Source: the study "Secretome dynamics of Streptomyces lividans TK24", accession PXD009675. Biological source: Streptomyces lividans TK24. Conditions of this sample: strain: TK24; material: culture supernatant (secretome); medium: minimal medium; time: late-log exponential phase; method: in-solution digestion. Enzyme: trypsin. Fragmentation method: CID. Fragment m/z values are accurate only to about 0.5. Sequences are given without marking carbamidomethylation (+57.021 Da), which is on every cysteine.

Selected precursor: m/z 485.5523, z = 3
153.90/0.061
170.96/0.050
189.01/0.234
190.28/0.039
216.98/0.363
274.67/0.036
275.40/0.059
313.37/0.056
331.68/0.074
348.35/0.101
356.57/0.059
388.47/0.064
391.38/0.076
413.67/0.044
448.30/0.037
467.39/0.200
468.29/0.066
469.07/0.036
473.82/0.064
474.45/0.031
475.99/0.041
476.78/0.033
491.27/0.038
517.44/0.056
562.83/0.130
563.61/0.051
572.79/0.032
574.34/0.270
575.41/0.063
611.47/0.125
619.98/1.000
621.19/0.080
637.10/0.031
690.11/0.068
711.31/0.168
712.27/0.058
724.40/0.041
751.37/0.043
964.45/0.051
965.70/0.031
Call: SENCPGVHGEAAAR
Reliability: secure
Modifications: only the fixed ones; Formula: C57H91N21O22S; Calculated monoisotopic mass: 1453.6368 Da; Bonds covered: 6 of 13; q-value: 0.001; From protein: Secreted protein (SLIV_35580, A0ABN4E4M7); Protein positions: 206-219; Observed mass: 1453.635 Da
Fragment assignments:
153.90/0.061 = n/a
170.96/0.050 = n/a
189.01/0.234 = a2
190.28/0.039 = n/a
216.98/0.363 = b2
274.67/0.036 = n/a
275.40/0.059 = n/a
313.37/0.056 = n/a
331.68/0.074 = n/a
348.35/0.101 = n/a
356.57/0.059 = n/a
388.47/0.064 = n/a
391.38/0.076 = n/a
413.67/0.044 = n/a
448.30/0.037 = n/a
467.39/0.200 = n/a
468.29/0.066 = n/a
469.07/0.036 = n/a
473.82/0.064 = n/a
474.45/0.031 = n/a
475.99/0.041 = n/a
476.78/0.033 = n/a
491.27/0.038 = b4
517.44/0.056 = y5
562.83/0.130 = y11++
563.61/0.051 = n/a
572.79/0.032 = n/a
574.34/0.270 = y6
575.41/0.063 = y6 isotope
611.47/0.125 = n/a
619.98/1.000 = y12++
621.19/0.080 = n/a
637.10/0.031 = n/a
690.11/0.068 = n/a
711.31/0.168 = y7
712.27/0.058 = y7 isotope
724.40/0.041 = n/a
751.37/0.043 = n/a
964.45/0.051 = y10
965.70/0.031 = n/a